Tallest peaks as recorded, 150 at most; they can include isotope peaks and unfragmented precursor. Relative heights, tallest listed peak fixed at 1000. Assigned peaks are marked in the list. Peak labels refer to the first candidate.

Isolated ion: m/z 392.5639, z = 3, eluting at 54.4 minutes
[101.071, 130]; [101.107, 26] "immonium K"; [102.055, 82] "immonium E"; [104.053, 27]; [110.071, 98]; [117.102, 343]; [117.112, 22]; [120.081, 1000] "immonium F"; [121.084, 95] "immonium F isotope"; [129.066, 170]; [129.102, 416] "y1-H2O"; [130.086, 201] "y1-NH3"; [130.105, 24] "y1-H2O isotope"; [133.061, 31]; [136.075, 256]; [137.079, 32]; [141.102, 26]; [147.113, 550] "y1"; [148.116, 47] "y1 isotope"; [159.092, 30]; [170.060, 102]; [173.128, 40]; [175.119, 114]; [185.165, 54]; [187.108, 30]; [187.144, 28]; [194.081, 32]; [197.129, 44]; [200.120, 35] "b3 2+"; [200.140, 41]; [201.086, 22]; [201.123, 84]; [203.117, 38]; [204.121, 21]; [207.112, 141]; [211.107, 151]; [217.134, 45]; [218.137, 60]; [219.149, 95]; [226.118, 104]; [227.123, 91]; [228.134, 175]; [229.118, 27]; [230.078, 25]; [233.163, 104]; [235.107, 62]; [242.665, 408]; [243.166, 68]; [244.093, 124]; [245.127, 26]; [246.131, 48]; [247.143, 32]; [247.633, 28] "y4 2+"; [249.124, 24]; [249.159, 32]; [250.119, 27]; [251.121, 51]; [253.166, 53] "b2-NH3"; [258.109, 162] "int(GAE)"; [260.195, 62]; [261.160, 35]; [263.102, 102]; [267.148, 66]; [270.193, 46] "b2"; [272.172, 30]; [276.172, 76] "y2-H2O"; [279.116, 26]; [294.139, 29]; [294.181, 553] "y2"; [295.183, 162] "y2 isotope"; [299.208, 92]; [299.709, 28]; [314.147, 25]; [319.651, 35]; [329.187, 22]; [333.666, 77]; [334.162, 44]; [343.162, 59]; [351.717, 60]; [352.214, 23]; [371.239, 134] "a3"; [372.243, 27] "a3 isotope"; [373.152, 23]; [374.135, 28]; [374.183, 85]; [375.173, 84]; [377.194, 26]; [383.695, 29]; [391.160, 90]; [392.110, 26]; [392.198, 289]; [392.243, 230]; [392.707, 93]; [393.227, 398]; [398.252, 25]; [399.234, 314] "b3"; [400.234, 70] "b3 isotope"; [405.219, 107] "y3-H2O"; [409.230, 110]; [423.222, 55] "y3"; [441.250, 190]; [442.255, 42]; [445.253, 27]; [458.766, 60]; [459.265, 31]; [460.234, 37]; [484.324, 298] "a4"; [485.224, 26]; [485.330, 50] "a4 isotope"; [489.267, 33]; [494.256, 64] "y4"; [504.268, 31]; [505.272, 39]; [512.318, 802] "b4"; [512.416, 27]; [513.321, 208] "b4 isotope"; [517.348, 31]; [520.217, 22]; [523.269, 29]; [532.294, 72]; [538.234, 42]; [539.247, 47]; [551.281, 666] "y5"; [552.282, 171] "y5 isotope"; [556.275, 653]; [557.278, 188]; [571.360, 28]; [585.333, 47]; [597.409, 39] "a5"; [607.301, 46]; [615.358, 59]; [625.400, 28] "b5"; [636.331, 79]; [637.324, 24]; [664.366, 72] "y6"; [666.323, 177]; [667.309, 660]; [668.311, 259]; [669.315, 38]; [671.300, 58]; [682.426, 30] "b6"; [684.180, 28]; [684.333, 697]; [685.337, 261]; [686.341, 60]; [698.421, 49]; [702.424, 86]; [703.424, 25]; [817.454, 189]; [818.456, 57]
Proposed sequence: IREIIGAEFK
Probability: 0.99
Also possible: n/a
Modified residues: none; Chemical formula: C54H90N14O15; Precursor error: -1.0 ppm; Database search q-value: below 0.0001; Protein: Small ribosomal subunit protein uS13 (rpsM, A0A139L2R9); Position in protein: 57-66

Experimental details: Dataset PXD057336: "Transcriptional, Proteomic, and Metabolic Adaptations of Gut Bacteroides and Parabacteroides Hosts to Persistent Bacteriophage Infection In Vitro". The study asks how gut Bacteroides and Parabacteroides hosts adapt to persistent phage infection (crAss-like and other phages), allowing phage and host to coexist. Four phage-host pairs were serially co-cultured with phage, or without phage as controls, for 5 days in FAB medium, with 4 biological replicates each. Cell pellets and culture supernatants were collected at mid-log phase on day 5 for proteomics. Enzymatic digestion was performed using trypsin. Recorded with HCD fragmentation (instrument: Orbitrap Exploris 480).